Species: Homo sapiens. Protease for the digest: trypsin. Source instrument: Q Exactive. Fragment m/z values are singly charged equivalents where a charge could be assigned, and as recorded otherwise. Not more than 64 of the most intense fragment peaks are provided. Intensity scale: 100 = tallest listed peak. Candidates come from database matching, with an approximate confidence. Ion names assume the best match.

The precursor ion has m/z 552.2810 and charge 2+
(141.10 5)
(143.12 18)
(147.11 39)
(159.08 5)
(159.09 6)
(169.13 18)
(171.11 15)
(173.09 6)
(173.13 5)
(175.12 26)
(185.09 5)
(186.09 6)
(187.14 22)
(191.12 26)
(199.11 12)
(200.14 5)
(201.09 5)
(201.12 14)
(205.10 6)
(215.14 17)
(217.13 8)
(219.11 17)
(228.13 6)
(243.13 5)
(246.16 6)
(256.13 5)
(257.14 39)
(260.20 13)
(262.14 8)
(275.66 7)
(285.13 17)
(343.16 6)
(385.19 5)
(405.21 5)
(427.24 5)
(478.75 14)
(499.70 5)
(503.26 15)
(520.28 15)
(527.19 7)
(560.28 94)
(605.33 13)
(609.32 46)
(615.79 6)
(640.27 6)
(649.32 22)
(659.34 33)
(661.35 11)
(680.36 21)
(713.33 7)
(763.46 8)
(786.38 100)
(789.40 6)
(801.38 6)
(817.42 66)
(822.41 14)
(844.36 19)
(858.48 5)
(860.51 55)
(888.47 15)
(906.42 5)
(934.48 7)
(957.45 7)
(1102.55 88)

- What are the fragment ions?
  147.11 is y1 +K | 260.20 is y2 +L | 520.28 is y4 +EM | 649.32 is y5 +E | 786.38 is y6 +H | 478.75 is y8²⁺ +GI | 205.10 is b2 +FG | 713.33 is b6 | 844.36 is b7 +M | 957.45 is b8 +L | 385.19 is y6-NH3²⁺ | 527.19 is int(HEEM)

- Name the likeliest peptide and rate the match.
  FGIHEEMLK (0.99)

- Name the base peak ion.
  Ion y6 is the peak at m/z 786.38: the last 6 residues (HEEMLK), charge 1+.

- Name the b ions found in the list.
  b2, b6, b7 and b8.